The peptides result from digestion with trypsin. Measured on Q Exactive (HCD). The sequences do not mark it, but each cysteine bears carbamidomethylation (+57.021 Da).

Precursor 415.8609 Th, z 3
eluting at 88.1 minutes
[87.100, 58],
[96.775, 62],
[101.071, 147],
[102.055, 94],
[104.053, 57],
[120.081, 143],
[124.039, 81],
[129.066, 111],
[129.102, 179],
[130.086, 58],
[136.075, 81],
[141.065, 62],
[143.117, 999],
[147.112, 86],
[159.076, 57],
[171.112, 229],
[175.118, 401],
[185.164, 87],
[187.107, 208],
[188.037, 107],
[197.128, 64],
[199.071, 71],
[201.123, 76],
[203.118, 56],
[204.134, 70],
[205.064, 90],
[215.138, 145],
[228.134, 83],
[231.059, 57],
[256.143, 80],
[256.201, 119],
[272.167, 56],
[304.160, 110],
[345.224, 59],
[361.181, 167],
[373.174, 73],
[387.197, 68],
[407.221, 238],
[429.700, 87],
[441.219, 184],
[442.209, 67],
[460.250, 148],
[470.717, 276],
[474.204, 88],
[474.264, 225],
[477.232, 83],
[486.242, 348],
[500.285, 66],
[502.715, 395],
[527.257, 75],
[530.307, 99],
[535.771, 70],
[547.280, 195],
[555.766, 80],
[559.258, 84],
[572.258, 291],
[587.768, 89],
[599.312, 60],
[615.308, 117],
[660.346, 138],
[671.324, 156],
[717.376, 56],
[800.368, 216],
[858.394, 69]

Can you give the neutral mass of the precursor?
The m/z less the proton mass (1.00728), all multiplied by 3, is 1244.561 Da.

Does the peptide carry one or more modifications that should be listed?
Yes, report oxidation on M5.

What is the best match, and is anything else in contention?
AGLGM[Oxidation]EVMHER (firm)

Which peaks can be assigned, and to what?
  175.118 y1
  502.715 y8^2
  572.258 y4
  470.717 y8-64^2
  800.368 y6
  441.219 y3
  671.324 y5
  101.071 a2
  129.066 b2
  304.160 y2
  102.055 Imm-E
  587.768 y10^2
  474.204 y7^2
  559.258 y9^2
  228.134 internal-GLG
  555.766 y10-64^2
  527.257 y9-64^2
  373.174 y9^3
  442.209 y7-64^2
  104.053 Imm-M